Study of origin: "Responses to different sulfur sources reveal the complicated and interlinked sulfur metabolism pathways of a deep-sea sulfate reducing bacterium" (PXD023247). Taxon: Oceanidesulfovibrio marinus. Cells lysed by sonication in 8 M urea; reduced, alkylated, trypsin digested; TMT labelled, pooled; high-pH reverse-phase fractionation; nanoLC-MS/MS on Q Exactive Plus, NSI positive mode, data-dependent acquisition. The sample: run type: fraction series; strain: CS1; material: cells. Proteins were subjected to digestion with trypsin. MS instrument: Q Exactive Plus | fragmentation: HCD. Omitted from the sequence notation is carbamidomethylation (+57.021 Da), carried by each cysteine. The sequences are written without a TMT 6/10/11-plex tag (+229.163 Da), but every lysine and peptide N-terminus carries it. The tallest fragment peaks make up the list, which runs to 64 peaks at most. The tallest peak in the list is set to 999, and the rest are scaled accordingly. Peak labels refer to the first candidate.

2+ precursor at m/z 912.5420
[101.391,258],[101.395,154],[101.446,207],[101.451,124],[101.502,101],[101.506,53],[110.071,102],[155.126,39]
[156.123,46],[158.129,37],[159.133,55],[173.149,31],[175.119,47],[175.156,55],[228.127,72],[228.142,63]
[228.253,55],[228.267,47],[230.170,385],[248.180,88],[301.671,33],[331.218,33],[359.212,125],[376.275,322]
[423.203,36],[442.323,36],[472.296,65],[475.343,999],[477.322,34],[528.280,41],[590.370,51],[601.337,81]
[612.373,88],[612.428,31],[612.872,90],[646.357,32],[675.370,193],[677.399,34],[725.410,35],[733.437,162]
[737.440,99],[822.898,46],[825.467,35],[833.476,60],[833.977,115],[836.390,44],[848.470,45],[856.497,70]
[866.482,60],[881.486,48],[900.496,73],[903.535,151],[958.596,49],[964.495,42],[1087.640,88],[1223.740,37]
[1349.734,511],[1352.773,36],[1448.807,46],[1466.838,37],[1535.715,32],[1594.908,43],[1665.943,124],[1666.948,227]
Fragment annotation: 376.28 y1, 475.34 y2, 590.37 y3, 737.44 y4, 866.48 y5, 1223.74 y6, 612.37 y6++, 1352.77 y7, 733.44 y8++, 359.21 b1, 472.30 b2, 601.34 b3, 958.60 b4, 1087.64 b5, 1349.73 b7, 675.37 b7++, 1448.81 b8, 848.47 y5-H2O, 331.22 a1, 903.54 prec-H2O++, 230.17 whole tag, 612.87 y6++ M+1
Sequences that fit:
1. EIEKEFDVK, almost certain, 99%
Molecular formula: C75[13C]12H141N14[15N]3O24
Theoretical neutral mass: 1823.0649 Da
Error: +2.5 ppm
Share of listed intensity explained: 56%
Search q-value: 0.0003
Organism: Oceanidesulfovibrio marinus